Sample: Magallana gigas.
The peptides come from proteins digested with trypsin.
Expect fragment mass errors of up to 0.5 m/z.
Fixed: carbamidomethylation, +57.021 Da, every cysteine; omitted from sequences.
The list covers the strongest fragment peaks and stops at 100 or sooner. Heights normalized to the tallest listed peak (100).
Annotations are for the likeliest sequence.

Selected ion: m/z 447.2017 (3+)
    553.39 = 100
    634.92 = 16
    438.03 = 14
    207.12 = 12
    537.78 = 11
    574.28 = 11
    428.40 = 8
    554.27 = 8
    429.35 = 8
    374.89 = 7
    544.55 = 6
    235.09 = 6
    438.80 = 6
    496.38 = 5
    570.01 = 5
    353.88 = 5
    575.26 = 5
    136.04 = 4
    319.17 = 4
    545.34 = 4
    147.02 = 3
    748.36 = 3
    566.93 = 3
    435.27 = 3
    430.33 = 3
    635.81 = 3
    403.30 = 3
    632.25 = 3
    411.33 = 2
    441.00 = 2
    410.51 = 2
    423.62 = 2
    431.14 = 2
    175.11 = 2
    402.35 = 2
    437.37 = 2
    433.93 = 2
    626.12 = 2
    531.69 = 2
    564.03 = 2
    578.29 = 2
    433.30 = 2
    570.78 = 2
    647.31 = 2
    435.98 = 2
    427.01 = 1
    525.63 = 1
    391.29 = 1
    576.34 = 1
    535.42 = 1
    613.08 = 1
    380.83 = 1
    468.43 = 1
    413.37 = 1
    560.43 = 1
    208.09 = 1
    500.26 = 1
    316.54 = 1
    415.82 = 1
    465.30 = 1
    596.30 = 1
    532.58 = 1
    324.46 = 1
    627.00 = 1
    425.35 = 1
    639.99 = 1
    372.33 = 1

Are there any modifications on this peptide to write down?
No reportable modification.

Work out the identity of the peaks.
147.02 [y1 +K], 748.36 [y6], 374.89 [y6 2+], 496.38 [y8 2+ +NE], 553.39 [y9 2+ +N], 634.92 [y10 2+ +Y], 235.09 [b2 +AY], 574.28 [b5-H2O], 207.12 [a2 or y3 2+], 136.04 [imm. Y], 575.26 [b5-H2O M+1]

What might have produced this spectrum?
AYNNETFSHEK
Confidence: firm
Alternatives: none